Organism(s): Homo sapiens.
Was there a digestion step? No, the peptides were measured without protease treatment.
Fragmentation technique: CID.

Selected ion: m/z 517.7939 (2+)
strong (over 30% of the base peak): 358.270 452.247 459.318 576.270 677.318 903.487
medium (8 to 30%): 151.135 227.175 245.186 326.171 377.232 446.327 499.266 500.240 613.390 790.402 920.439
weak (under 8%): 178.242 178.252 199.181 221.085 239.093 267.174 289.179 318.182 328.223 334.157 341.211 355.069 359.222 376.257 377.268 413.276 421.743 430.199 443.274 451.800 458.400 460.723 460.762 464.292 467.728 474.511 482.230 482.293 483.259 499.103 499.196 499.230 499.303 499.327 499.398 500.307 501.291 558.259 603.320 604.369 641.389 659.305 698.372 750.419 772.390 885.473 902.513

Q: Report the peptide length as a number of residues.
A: Residue count: 9.

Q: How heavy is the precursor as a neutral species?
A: The value is 1033.573 Da, the product of (m/z − 1.00728) and 2.

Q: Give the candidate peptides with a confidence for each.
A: SLM[+15.9949]DLTLLL (almost certain, 99%)

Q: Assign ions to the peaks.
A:
- 245.19: y2
- 358.27: y3
- 459.32: y4
- 576.27: b5
- 677.32: b6
- 790.40: b7
- 903.49: b8
- 227.18: y2-H2O
- 558.26: b5-H2O
- 659.31: b6-H2O
- 772.39: b7-H2O
- 885.47: b8-H2O
- 328.22: int. LTL

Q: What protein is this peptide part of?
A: Tubulin-specific chaperone D (TBCD, Q9BTW9), residues 878 to 886.

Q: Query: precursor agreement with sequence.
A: With a calculated m/z of 517.7937, the error comes to +0.3 ppm.